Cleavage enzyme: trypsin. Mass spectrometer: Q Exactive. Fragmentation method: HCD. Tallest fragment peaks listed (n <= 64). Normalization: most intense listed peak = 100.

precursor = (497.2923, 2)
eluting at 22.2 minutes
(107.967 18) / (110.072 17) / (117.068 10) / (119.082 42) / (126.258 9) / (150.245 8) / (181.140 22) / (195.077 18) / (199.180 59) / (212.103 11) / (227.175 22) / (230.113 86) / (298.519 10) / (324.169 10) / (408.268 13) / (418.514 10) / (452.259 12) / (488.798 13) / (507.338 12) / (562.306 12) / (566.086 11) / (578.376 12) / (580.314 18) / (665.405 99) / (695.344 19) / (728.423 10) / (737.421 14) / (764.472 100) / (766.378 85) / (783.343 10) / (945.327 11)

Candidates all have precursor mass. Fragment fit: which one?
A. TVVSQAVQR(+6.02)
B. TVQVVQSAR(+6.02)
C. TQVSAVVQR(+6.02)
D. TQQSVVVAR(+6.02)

C fits best. The number of matched b and y ions is 2 for A, 2 for B, 7 for C and 3 for D.

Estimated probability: 99%
Fragment ions: y1+ 181.140; b2-H2O+ 212.103; b2+ 230.113; y3+ 408.268; y4+ 507.338; y5+ 578.376; y6+ 665.405; y7+ 764.472